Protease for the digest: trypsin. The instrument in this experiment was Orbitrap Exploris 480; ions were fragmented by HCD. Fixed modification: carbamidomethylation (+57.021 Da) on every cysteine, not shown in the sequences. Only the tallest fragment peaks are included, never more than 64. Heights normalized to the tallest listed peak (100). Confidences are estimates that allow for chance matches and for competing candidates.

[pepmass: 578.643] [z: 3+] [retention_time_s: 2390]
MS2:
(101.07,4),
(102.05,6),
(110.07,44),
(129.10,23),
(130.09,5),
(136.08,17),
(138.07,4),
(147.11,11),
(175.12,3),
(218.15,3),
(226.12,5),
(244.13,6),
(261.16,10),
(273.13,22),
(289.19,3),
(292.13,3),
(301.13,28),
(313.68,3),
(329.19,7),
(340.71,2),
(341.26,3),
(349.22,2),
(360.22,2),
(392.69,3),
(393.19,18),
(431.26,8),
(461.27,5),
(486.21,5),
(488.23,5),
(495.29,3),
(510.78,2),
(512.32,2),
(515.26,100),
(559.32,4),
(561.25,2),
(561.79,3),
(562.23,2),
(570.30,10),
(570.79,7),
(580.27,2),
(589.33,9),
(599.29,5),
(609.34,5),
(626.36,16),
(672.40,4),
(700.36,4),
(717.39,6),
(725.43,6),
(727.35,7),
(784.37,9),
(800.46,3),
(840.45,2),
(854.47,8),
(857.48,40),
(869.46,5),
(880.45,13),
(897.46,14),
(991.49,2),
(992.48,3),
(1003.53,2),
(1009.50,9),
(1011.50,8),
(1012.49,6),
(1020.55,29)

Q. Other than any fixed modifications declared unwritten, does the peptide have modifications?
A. Negative.

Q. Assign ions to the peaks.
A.
immonium Q	101.07
immonium E	102.05
y1-18	129.10
y1-17	130.09
immonium Y	136.08
y1	147.11
y2	218.15
internal-TAA-18	226.12
internal-TAA	244.13
y3	289.19
b6(2+)	313.68
b3	341.26
y4	360.22
y5	461.27
b5-17	495.29
b5	512.32
y6	589.33
b6-17	609.34
b6	626.36
y7-17	700.36
y7	717.39
b7	725.43
b8	854.47
y8	880.45
y9-18	991.49
y9-18 iso1	992.48
y9	1009.50

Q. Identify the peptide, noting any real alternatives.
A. KIVGNNVEYQQTAAAK
Confidence in the match: confident

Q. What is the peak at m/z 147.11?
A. m/z 147.11 is identified as y1, representing the last residue (K), charge 1+.

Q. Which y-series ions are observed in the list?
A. y1, y2, y3, y4, y5, y6, y7, y8 and y9.

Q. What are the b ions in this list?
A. b3, b5, b6, b7 and b8.